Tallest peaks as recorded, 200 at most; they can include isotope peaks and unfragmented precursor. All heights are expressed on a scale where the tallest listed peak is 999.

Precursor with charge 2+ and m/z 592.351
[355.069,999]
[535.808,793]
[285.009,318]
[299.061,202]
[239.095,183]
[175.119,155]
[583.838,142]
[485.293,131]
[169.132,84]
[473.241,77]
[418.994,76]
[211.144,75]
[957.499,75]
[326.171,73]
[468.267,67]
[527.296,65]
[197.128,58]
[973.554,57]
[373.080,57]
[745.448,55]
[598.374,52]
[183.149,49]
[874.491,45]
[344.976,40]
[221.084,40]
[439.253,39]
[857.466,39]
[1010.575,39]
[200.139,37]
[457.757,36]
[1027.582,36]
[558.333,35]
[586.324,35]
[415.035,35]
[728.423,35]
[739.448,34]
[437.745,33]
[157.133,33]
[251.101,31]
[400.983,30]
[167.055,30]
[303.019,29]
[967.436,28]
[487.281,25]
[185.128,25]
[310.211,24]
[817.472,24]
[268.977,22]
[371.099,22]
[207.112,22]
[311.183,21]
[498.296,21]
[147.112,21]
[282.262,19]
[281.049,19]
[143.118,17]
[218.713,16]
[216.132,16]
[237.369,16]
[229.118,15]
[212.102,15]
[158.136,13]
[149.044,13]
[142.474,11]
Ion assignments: [(175.119, "y1"), (183.149, "a2"), (211.144, "b2"), (310.211, "b3"), (311.183, "int. PGR"), (326.171, "int. PVE"), (437.745, "y7²⁺"), (439.253, "b4"), (468.267, "y4-NH3"), (473.241, "int. PVEF"), (485.293, "y4"), (487.281, "y8²⁺"), (527.296, "y9-NH3²⁺"), (535.808, "y9²⁺"), (583.838, "p-NH3²⁺"), (586.324, "b5"), (598.374, "y5"), (728.423, "y6-NH3"), (745.448, "y6"), (857.466, "y7-NH3"), (874.491, "y7"), (973.554, "y8")]
Best hit: IPVEFLPGRR - 99%
Elemental formula: C55H90N16O13; Calculated monoisotopic mass: 1182.6873 Da; Bonds covered: 7 of 9; Neutral mass: 1182.687 Da; Stretches of unproven order: P7-R9

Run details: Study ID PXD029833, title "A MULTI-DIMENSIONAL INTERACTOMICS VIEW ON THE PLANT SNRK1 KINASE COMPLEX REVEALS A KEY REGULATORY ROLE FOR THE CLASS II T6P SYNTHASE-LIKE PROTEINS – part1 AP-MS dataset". Origin (species): Arabidopsis thaliana. Digestion was done with trypsin.